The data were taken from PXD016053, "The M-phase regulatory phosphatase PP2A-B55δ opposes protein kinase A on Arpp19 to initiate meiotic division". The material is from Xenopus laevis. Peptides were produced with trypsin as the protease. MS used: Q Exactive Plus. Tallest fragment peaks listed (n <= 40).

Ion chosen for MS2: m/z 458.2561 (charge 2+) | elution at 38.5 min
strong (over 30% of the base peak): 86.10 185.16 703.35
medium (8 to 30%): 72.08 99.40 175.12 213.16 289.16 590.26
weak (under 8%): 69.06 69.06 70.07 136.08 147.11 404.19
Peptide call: IVLWDNR
Match confidence: very strong, 99%
Also possible: none close
Monoisotopic mass: 914.4974 Da
Precursor mass error: +0.3 ppm
Share of listed intensity explained: 88%
Cleavages seen: 5 of 6
Cleavage: one end was not made by the enzyme
Stretches of unproven order: I1-V2
Fragment assignments: 72.08 (immonium V), 86.10 (immonium L/I), 175.12 (y1+), 185.16 (a2+), 213.16 (b2+), 289.16 (y2+), 404.19 (y3+), 590.26 (y4+), 703.35 (y5+)